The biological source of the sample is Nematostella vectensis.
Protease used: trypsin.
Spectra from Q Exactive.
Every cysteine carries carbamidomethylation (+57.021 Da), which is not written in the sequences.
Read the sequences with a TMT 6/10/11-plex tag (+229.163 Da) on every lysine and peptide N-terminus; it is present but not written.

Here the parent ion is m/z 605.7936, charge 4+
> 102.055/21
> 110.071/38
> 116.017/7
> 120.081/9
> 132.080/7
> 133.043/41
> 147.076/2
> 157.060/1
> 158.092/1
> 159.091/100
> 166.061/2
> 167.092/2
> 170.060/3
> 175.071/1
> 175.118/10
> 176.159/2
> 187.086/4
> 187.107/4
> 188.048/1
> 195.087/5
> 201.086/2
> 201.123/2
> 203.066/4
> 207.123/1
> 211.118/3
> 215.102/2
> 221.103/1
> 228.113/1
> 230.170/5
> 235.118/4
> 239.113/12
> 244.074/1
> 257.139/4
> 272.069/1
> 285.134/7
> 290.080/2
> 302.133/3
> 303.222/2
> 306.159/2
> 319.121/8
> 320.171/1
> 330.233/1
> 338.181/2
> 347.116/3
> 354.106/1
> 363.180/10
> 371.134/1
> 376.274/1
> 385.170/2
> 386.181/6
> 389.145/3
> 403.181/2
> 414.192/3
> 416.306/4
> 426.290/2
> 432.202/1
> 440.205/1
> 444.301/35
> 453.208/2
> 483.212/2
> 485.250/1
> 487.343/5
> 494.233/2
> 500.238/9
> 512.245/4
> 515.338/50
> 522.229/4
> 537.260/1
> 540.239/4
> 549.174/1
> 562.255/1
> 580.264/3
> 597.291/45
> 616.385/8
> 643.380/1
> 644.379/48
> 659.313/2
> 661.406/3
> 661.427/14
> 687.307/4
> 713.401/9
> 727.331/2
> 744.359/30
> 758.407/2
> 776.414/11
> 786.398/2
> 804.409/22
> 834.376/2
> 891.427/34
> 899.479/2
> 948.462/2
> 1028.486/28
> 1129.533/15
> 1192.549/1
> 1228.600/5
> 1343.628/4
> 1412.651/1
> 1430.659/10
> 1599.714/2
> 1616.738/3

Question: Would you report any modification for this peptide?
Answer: No reportable modification.

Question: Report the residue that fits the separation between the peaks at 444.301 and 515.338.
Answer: The difference is 71.037, which corresponds to alanine (A), residue mass 71.037.

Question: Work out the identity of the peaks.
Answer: 175.118 y1 +R, 306.159 y2 +M, 363.180 y3 +G, 500.238 y4 +H, 597.291 y5 +P, 744.359 y6 +F, 891.427 y7 +F, 1028.486 y8 +H, 1129.533 y9 +T, 1228.600 y10 +V, 1343.628 y11 +D, 1430.659 y12 +S, 1616.738 y13 +W, 444.301 b2 +TL, 515.338 b3 +A, 644.379 b4 +E, 804.409 b5 +C, 1192.549 b8 +WSD, 158.092 y1-NH3, 483.212 y4-NH3, 580.264 y5-NH3, 727.331 y6-NH3, 1412.651 y12-H2O, 1599.714 y13-NH3, 426.290 b2-H2O, 786.398 b5-H2O, 303.222 a1, 416.306 a2, 487.343 a3, 616.385 a4, 776.414 a5, 167.092 int(HG-CO), 175.071 int(SD-CO), 187.107 int(DV-CO), 195.087 int(HG), 201.086 int(AE), 201.123 int(VT), 203.066 int(SD), 207.123 int(PH-CO), 211.118 int(TH-CO), 215.102 int(DV), 221.103 int(TH-H2O), 235.118 int(PH), 239.113 int(TH), 257.139 int(HF-CO), 272.069 int(EC-H2O), 285.134 int(HF), 290.080 int(EC), 302.133 int(SDV), 319.121 int(CW-CO), 320.171 int(VTH-H2O), 338.181 int(VTH), 347.116 int(CW), 371.134 int(WSD-H2O), 386.181 int(THF), 389.145 int(WSD), 403.181 int(SDVT), 432.202 int(HFF), 453.208 int(DVTH), 485.250 int(VTHF), 549.174 int(CWSD), 102.055 imm(E), 110.071 imm(H), 120.081 imm(F), 133.043 imm(C(cam)), 159.091 imm(W), 230.170 intact tag

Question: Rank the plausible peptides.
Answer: TLAECWSDVTHFFPHGMR [confident, 99%]

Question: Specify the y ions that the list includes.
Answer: y1, y2, y3, y4, y5, y6, y7, y8, y9, y10, y11, y12 and y13.